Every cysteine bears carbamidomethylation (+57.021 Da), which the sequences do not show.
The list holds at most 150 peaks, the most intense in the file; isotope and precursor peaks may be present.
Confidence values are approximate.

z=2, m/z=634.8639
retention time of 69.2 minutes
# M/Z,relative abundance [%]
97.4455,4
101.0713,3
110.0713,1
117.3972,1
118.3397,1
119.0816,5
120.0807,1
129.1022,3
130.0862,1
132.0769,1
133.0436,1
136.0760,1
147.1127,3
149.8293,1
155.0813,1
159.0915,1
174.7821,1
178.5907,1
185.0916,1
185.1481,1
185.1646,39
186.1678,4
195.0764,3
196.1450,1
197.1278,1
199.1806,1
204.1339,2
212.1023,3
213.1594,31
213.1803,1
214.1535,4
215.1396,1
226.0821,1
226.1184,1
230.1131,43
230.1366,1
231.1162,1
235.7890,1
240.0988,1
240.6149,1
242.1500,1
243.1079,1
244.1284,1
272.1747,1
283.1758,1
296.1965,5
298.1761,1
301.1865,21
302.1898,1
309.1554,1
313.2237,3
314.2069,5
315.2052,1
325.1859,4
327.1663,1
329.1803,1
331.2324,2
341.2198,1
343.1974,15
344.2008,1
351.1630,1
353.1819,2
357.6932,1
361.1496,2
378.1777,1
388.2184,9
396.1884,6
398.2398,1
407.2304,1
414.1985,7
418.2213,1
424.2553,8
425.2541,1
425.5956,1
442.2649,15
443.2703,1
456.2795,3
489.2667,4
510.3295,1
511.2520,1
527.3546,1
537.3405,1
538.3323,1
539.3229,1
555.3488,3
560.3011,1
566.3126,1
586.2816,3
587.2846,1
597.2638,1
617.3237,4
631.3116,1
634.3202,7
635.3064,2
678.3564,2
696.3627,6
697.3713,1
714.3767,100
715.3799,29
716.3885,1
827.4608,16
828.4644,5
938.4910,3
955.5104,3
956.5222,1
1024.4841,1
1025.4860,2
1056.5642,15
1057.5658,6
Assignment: VITQIPGATSPGK, probability 99%
Modifications: none | Molecular formula: C56H97N15O18 | Monoisotopic mass: 1267.7136 Da | Intensity explained: 85% | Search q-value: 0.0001 | Source protein: G protein-regulated inducer of neurite outgrowth 1 (Gprin1, Q3UNH4) | Position in protein: 567-579 | Organism: Mus musculus | Observed mass: 1267.713 Da
Assigned peaks:
147.1127  y1
204.1339  y2
301.1865  y3
388.2184  y4
489.2667  y5
560.3011  y6
617.3237  y7
714.3767  y8
357.6932  y8++
827.4608  y9
955.5104  y10
1056.5642  y11
213.1594  b2
314.2069  b3
442.2649  b4
555.3488  b5
129.1022  y1-H2O
130.0862  y1-NH3
283.1758  y3-H2O
696.3627  y8-H2O
938.4910  y10-NH3
296.1965  b3-H2O
424.2553  b4-H2O
537.3405  b5-H2O
185.1646  a2
527.3546  a5
155.0813  PG internal
185.0916  SP internal
197.1278  IT-H2O internal
212.1023  TQ-H2O internal
214.1535  QI-CO internal
215.1396  IT internal
226.1184  PGA internal
230.1131  TQ internal
242.1500  QI internal
325.1859  ITQ-H2O internal
327.1663  PGAT internal
343.1974  ITQ internal
414.1985  PGATS internal
456.2795  ITQI internal
511.2520  PGATSP internal
101.0713  Q immonium
186.1678  a2 iso1
231.1162  TQ internal iso1
302.1898  y3 iso1
344.2008  ITQ internal iso1
443.2703  b4 iso1
697.3713  y8-H2O iso1
715.3799  y8 iso1
716.3885  y8 iso2
828.4644  y9 iso1
956.5222  y10 iso1
1057.5658  y11 iso1

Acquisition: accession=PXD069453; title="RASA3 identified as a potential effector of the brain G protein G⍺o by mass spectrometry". This one is from Mus musculus. Conditions of this sample: material: whole brain lysate immunoprecipitate; treatment: anti-Gαo IP, GTPγS; dose: 100 µM nucleotide; extract: gel plug in-gel tryptic digest. Digestion was done with trypsin. The instrument was Q Exactive Plus, and the fragmentation method was HCD.